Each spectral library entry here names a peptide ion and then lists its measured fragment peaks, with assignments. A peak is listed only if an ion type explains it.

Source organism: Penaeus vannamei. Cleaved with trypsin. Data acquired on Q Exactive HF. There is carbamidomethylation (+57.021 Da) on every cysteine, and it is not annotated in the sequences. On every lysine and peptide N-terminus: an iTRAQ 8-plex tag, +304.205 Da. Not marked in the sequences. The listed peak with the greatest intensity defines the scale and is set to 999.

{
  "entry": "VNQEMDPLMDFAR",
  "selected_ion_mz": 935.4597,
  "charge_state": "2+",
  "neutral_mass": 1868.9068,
  "data": {"1466.642": [153, "y_12"], "1224.535": [37, "y_10"], "1095.489": [43, "y_9"], "1021.489": [275, "b_6"], "1004.474": [44, "b_6-NH3"], "926.947": [60, "p-NH3 2+"], "906.457": [43, "b_5"], "849.428": [999, "y_7"], "832.406": [47, "y_7-NH3"], "775.426": [86, "b_4"], "646.381": [67, "b_3"], "518.322": [115, "b_2"], "508.251": [51, "y_4"], "457.210": [54, "internal-MDPL"], "404.278": [396, "b_1"], "393.223": [361, "y_3"], "376.286": [81, "a_1"], "175.119": [187, "y_1"]}
}
Assignment confidence: firm, 99%

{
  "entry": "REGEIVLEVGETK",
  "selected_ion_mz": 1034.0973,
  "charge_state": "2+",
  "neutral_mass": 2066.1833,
  "data": {"1515.804": [350, "b_11"], "1487.826": [358, "a_11"], "1329.753": [284, "b_9"], "1230.695": [999, "b_8"], "1101.640": [364, "b_7"], "1025.083": [384, "p-H2O 2+"], "988.560": [416, "b_6"], "960.570": [243, "a_6"], "872.469": [297, "b_5-NH3"], "837.488": [488, "y_5"], "776.411": [693, "b_4"], "759.394": [319, "b_4-NH3"], "738.425": [393, "y_4"], "615.848": [832, "b_8 2+"], "552.365": [574, "y_2"], "551.327": [360, "b_7 2+"], "494.786": [503, "b_6 2+"], "451.314": [793, "y_1"]}
}
Assignment confidence: firm, 99%

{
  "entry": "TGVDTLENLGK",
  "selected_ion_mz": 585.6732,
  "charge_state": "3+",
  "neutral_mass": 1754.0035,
  "data": {"1134.589": [155, "b_8"], "1020.550": [167, "b_7"], "891.506": [142, "b_6"], "778.419": [361, "b_5"], "760.408": [314, "b_5-H2O"], "677.374": [301, "b_4"], "621.424": [119, "y_3"], "562.348": [227, "b_3"], "508.336": [999, "y_2"], "463.281": [151, "b_2"], "451.314": [856, "y_1"], "102.055": [217, "imm(E)"]}
}
Assignment confidence: firm, 99%